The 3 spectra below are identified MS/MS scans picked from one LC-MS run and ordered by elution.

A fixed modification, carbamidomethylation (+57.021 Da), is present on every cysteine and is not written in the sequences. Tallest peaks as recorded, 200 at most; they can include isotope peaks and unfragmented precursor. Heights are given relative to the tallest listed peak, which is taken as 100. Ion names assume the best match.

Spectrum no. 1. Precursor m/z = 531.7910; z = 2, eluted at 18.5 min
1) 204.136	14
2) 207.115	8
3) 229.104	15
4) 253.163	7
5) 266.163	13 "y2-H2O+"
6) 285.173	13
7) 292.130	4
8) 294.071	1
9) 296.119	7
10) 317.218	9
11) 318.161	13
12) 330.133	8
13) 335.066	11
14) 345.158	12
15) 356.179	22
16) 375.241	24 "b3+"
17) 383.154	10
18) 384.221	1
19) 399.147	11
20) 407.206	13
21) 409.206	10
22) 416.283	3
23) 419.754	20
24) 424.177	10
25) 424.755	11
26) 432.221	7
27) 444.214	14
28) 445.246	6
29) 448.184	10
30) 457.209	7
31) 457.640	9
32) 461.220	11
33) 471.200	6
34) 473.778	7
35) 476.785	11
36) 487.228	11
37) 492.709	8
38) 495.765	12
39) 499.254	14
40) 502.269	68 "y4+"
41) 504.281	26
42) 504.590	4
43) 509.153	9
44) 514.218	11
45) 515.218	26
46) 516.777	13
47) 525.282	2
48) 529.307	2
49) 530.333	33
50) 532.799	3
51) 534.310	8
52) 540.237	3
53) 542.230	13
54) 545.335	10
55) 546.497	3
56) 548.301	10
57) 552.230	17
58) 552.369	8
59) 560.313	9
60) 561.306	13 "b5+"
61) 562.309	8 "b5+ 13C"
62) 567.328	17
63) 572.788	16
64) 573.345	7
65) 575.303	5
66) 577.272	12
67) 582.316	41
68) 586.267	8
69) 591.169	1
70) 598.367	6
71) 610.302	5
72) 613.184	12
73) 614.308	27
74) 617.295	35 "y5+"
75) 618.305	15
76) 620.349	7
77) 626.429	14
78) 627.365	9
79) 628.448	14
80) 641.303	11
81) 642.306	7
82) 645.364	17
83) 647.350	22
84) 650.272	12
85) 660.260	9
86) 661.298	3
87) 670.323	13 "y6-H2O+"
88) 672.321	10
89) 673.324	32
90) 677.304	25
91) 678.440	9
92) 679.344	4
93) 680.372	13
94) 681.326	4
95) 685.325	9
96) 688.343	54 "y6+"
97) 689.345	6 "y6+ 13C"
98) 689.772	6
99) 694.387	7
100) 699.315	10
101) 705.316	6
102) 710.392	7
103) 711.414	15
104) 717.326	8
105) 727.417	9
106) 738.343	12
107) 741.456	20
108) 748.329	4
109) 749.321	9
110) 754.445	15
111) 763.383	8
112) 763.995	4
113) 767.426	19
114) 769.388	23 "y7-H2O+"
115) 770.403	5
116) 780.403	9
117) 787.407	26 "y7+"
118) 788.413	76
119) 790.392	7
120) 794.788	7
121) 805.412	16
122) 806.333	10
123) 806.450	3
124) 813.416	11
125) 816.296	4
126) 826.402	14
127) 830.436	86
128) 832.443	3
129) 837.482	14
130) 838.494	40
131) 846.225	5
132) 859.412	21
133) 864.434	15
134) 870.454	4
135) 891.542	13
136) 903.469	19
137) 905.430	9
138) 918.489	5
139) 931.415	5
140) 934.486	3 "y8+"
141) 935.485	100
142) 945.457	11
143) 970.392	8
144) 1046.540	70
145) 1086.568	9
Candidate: KFVADFAHK - good, 85%; alternatively FKVADFAHK - speculative, 5%
Precursor error: +1.5 ppm
Another precursor seems to contribute: YAGQDNVLGK, 2+, precursor 532.77. Ions: y2+ 204.136, b3+ 292.130, y3+ 317.218, y5+ 530.333, b7+ 748.329, y8+ 830.436

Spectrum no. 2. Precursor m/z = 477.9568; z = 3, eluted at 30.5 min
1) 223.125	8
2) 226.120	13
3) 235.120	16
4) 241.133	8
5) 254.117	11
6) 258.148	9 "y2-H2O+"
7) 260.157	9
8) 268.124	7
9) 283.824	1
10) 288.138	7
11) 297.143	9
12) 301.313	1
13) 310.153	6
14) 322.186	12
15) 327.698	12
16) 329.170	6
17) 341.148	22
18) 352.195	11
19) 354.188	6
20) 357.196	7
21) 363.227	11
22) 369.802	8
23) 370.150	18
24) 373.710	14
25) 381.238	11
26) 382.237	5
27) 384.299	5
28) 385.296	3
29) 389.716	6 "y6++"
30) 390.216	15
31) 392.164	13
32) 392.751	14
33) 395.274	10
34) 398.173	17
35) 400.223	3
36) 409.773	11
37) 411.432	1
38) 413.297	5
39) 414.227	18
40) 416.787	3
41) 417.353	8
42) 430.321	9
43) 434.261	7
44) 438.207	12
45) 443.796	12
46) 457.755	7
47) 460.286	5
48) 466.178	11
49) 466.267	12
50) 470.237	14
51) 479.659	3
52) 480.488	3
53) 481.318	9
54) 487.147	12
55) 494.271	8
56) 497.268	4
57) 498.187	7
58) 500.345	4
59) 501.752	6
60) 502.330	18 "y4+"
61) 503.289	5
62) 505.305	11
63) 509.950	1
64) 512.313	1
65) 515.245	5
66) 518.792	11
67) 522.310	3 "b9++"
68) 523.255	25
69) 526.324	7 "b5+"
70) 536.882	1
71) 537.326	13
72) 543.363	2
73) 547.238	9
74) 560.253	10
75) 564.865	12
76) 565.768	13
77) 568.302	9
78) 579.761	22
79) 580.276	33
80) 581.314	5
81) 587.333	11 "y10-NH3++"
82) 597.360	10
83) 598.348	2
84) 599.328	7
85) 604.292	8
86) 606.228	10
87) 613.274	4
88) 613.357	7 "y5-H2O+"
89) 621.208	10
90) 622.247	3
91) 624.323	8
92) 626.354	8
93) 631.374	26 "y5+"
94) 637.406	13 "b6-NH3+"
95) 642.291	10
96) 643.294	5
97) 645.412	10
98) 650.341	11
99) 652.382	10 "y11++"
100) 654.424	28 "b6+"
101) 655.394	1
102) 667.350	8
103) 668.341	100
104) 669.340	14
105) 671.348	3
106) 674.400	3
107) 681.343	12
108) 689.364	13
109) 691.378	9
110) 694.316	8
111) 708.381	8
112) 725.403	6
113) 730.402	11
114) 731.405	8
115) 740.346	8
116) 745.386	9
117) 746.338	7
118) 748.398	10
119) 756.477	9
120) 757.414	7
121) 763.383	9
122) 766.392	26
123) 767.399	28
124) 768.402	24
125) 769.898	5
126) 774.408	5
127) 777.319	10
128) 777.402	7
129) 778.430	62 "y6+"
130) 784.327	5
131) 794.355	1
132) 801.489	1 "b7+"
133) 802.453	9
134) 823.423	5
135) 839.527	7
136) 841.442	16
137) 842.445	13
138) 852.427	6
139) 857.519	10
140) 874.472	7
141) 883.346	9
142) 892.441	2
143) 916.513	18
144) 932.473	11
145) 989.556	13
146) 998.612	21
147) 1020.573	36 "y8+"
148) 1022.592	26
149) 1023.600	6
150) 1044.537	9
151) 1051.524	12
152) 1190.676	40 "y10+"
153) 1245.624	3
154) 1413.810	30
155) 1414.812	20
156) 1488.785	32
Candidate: KLGINKFEIIEK - firm, 99%
Precursor error: -0.8 ppm

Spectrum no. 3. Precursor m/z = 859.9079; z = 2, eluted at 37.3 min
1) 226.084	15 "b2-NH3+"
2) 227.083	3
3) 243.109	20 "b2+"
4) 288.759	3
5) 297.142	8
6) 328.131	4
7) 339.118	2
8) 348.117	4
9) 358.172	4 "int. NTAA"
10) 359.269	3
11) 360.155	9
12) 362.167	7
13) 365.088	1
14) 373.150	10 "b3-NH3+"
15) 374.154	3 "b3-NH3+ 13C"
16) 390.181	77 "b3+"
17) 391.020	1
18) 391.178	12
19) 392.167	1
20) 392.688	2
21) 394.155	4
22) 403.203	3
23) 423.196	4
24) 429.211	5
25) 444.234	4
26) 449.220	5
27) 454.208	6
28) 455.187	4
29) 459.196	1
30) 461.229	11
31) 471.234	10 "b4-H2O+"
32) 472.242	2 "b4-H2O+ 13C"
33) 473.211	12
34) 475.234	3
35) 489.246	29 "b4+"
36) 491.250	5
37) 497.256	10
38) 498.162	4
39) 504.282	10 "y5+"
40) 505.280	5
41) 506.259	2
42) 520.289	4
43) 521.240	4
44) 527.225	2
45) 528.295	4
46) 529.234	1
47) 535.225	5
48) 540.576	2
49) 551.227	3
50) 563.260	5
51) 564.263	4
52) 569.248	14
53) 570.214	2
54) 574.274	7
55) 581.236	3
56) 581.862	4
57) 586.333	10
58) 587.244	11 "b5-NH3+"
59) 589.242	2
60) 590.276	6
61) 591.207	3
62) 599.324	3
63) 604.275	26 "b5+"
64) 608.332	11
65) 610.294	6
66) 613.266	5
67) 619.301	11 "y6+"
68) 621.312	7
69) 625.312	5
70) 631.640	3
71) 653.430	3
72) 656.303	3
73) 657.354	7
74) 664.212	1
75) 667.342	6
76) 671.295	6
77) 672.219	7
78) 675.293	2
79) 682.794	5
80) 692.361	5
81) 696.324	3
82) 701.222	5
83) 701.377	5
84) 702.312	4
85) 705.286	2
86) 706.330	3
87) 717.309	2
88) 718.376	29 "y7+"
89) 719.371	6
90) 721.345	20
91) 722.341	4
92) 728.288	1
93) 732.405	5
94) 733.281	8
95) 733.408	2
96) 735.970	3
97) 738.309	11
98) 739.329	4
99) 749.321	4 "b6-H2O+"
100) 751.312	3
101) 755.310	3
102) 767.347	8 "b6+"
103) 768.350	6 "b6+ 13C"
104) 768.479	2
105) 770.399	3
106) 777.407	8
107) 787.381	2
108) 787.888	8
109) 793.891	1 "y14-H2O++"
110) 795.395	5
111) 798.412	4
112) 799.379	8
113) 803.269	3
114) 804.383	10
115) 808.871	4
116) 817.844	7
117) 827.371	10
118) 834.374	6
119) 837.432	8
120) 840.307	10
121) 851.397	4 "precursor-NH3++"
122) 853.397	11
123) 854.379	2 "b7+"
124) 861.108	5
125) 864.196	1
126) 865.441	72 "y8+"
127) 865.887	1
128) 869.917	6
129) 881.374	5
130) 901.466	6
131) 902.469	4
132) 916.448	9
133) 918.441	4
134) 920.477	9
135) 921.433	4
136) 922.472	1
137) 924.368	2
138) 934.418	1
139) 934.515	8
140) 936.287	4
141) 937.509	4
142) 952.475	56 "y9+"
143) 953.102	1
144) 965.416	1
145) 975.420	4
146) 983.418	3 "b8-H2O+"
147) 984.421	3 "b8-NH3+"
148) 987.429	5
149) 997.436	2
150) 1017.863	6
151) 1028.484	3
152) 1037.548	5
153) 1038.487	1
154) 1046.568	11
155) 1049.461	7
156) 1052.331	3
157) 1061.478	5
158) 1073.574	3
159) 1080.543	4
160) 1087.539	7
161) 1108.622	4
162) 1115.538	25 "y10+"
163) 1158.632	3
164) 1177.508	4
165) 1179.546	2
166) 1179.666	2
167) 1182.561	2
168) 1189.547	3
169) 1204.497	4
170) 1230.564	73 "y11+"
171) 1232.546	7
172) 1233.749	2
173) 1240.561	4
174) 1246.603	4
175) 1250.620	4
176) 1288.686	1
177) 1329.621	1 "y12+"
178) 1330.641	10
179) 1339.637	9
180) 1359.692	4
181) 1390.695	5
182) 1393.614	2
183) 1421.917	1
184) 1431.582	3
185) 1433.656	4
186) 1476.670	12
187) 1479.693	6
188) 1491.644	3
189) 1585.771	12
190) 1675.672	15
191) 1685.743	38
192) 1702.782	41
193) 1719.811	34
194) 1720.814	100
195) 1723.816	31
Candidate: NQFVDYSFVDNTAAK - firm, 99%
Precursor error: +3.8 ppm
Species: Flavobacterium johnsoniae

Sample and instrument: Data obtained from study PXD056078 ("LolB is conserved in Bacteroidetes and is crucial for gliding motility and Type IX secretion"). Derived from Flavobacterium johnsoniae. Digestion of the proteins employed trypsin. Recorded on timsTOF Pro.